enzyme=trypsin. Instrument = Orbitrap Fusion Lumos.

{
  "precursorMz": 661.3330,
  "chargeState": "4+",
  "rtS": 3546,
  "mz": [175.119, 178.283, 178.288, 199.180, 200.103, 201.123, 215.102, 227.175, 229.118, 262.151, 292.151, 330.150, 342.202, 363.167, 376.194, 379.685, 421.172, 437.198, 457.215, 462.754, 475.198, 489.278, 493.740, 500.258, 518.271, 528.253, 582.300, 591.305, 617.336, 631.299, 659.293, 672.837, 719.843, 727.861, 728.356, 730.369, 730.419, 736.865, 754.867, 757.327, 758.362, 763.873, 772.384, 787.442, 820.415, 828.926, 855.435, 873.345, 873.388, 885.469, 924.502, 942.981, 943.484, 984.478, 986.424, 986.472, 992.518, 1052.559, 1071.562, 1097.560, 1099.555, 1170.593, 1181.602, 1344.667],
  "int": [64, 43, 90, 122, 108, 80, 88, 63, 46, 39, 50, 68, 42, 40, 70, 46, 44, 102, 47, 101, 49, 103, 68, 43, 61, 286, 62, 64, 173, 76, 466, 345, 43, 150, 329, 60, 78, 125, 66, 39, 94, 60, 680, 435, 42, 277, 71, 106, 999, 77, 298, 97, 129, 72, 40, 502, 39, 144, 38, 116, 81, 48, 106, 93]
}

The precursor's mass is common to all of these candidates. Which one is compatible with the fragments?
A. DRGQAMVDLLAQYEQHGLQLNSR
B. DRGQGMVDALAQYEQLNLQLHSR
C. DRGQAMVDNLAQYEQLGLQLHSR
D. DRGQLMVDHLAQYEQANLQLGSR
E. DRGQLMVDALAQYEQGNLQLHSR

DRGQAMVDLLAQYEQHGLQLNSR (A). Totals of matched b and y ions: 32 for A, 3 for B, 13 for C, 4 for D and 17 for E.

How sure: very strong, 99%
Fragment matches: b8 (873.39) | y13²⁺ (772.38) | b9 (986.47) | b6 (659.29) | y7 (787.44) | y11²⁺ (672.84) | y12-NH3²⁺ (728.36) | y8 (924.50) | b5 (528.25) | y14²⁺ (828.93) | y5 (617.34) | y12-H2O²⁺ (727.86) | y9 (1052.56) | y16²⁺ 13C (943.48) | y12²⁺ (736.87) | int(LL-CO) (199.18) | int(QA) (200.10) | y10 (1181.60) | y4 (489.28) | b8²⁺ (437.20) | y8²⁺ (462.75) | y16²⁺ (942.98) | b7 (758.36) | y11 (1344.67) | int(VD) (215.10) | b10 (1099.56) | int(DL-CO) (201.12) | y6 (730.42) | y15²⁺ (885.47) | a6 (631.30) | y3 (376.19) | b6²⁺ (330.15) | b9²⁺ (493.74) | y1 (175.12) | y10²⁺ (591.31) | int(LL) (227.18) | y10-H2O²⁺ (582.30) | y9-NH3²⁺ (518.27) | y13-NH3²⁺ (763.87) | a7 (730.37) | b11 (1170.59) | b4 (457.22) | b7²⁺ (379.69) | int(DL) (229.12) | int(QYE) (421.17) | a5 (500.26) | int(DLL) (342.20) | y14-NH3²⁺ (820.42) | int(AQY) (363.17) | y2 (262.15) | y17²⁺ (992.52) | a10 (1071.56)